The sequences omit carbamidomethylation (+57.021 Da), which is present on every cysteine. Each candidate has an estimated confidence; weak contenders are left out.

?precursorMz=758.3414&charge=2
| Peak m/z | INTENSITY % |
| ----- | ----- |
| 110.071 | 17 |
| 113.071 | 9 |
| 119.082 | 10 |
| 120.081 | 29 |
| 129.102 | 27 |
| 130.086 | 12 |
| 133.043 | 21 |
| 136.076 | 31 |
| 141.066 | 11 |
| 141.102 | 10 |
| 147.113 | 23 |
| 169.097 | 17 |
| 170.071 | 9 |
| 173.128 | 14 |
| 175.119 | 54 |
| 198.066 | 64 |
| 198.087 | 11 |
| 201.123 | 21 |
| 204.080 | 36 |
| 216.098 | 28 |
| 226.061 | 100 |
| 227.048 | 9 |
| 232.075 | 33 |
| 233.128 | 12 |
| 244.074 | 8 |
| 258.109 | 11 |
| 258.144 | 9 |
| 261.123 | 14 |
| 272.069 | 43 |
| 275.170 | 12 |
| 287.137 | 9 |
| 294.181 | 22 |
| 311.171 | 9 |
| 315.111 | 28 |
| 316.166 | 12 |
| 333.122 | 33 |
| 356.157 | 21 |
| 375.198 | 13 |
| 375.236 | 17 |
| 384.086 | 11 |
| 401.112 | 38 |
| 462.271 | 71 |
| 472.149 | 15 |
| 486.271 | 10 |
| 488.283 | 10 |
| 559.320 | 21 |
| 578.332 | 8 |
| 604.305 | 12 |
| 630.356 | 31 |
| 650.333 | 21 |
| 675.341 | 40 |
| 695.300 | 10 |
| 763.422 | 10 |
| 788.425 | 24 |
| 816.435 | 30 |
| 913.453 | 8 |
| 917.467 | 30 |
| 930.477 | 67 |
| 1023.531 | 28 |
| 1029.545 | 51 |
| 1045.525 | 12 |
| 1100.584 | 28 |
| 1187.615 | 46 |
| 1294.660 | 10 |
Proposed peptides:
* CATCPYLGMPAFK (99%)
Modified residues: only the fixed ones
Error: -2.5 ppm
Share of listed intensity explained: 29%
Neutral mass: 1514.668 Da
Order taken from the database: C1-A2, P5-Y6, G8-M9, P10-A11
What each peak is:
ion	m/z
y1	147.113
y2	294.181
y4	462.271
y6	650.333
y7	763.422
y9	1023.531
b2	232.075
b3	333.122
y1-H2O	129.102
y1-NH3	130.086
b3-H2O	315.111
a1	133.043
a2	204.080
internal PAF	316.166
immonium F	120.081
immonium Y	136.076

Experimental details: Species listed for the study: Spodoptera frugiperda and Trichoplusia ni. The digesting enzyme was trypsin. Charge deconvolution was applied to those fragments whose charge was readable.